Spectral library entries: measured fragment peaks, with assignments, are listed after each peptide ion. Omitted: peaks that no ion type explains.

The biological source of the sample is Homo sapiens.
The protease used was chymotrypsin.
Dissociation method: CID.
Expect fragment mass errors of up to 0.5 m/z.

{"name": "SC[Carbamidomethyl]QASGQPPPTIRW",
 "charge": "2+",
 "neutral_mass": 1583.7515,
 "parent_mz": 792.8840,
 "peaks": [[361.2, 9, "y2"], [447.2, 3, "b4"], [591.3, 5, "b6"], [669.4, 4, "y12(2+)"], [691.0, 14, "b13(2+)"], [701.3, 17, "b7-H2O"], [702.3, 19, "b7-NH3"], [719.3, 42, "b7"], [720.3, 5, "b7+i"], [769.5, 11, "y6"], [770.7, 6, "y6+i"], [783.7, 34, "prec-H2O(2+)"], [816.3, 3, "b8"], [866.5, 100, "y7"], [867.5, 19, "y7+i"], [1051.6, 6, "y9"], [1138.6, 5, "y10"], [1224.6, 12, "b12"]]}
Probability correct: 99%